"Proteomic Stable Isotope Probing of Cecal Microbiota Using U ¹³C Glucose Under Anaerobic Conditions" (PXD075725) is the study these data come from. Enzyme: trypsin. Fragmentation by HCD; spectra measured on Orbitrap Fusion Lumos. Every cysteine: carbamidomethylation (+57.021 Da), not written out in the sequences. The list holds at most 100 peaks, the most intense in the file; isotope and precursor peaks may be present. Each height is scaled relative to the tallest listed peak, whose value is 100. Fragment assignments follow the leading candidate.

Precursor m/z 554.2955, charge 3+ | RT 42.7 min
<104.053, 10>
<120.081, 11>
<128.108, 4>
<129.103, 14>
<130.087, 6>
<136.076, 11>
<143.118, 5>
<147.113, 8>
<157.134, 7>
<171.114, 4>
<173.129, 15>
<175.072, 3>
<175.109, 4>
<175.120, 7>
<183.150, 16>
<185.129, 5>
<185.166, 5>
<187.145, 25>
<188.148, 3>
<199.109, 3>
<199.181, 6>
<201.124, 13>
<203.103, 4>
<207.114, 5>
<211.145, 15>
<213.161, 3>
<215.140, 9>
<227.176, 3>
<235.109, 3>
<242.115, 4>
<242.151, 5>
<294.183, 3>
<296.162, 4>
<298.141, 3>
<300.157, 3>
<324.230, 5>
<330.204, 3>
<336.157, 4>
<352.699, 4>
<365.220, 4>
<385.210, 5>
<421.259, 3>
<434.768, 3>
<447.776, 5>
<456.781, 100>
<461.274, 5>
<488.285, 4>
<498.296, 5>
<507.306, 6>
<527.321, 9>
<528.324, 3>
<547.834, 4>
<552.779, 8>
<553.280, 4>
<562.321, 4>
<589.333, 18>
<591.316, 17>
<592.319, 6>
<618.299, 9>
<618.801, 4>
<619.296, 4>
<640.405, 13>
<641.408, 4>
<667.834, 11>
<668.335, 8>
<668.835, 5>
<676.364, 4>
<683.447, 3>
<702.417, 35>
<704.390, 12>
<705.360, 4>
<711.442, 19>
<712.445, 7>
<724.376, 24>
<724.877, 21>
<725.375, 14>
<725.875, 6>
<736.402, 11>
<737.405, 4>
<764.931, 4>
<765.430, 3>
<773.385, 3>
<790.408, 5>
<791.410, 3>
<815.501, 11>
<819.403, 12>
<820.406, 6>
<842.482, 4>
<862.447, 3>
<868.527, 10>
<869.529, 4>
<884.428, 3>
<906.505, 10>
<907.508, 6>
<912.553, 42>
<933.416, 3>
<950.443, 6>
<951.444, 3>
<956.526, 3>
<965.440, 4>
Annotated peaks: 104.053 -> imm(M), 120.081 -> imm(F), 129.103 -> y1-H2O, 130.087 -> y1-NH3, 147.113 -> y1, 211.145 -> b2-NH3, 294.183 -> y2, 296.162 -> y5^2+, 298.141 -> internal PEA, 300.157 -> internal LAD, 324.230 -> b3-NH3, 365.220 -> y3, 527.321 -> b5, 528.324 -> b5 13C, 591.316 -> y5, 592.319 -> y5 13C, 640.405 -> b6, 641.408 -> b6 13C, 683.447 -> a7, 705.360 -> y6, 711.442 -> b7, 712.445 -> b7 13C, 819.403 -> y7, 820.406 -> y7 13C, 842.482 -> b8, 933.416 -> y8-NH3, 950.443 -> y8, 951.444 -> y8 13C, 956.526 -> b9
Proposed peptide: KVLADLAMNNPEAFK, probability 0.99
Formula: C74H121N19O22S
Theoretical neutral mass: 1659.8654 Da
Matched intensity: 25%
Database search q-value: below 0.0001
Observed mass: 1659.865 Da
Probable co-eluting peptide: LAAEIIDAANNTGASVK, 3+, precursor 553.30. Ions: 185.129 -> b2, 385.210 -> b4, 461.274 -> y5, 498.296 -> b5, 562.321 -> y6, 676.364 -> y7, 790.408 -> y8